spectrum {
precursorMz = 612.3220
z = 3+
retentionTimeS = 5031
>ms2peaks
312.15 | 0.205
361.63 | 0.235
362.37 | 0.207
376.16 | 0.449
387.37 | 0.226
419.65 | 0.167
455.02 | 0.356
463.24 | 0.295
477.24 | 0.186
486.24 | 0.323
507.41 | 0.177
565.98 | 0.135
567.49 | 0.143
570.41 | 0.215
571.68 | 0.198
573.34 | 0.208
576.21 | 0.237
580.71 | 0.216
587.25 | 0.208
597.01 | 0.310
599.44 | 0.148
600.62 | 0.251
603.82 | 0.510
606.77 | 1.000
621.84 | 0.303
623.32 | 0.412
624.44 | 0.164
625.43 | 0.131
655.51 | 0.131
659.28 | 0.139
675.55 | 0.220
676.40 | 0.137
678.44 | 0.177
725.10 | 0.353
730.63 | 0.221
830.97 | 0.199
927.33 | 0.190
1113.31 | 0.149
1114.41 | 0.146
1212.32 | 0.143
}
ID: [TMT6plex]-FSSSSSDADVHVLVR
Certainty: near certain, 99%
Next best: none
Molecular formula: C76[13C]4H128N21[15N]O27 | Precursor mass error: +1.0 ppm | Explained intensity: 42% | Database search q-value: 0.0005 | Species: Mus musculus | Measured neutral mass: 1833.944 Da | Order not fixed by the main ion series: F1-S4, S5-D7, L13-V14
Assignments: y4 (486.24); y5 +H (623.32); y5^2 (312.15); y6^2 +V (361.63); y7^2 +D (419.65); y8^2 +A (455.02); y11^2 +SSD (599.44); b7 (927.33); b9 +AD (1113.31); b10^2 +V (606.77); b11^2 +H (675.55); b12^2 +V (725.10); b14^2 +LV (830.97); y5 13C (624.44)

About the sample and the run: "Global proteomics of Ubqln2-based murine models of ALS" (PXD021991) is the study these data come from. Organisms in this study: Homo sapiens and Mus musculus. Sample details: material: hippocampus; tmt channels: Ubqln2 knockout and wild type littermates mixed; method: TMT10-plex SPS-MS3, Orbitrap Fusion; fraction: 4. The proteins underwent trypsin digestion. The data were collected using CID fragmentation. Expect fragment mass errors of up to 0.5 m/z.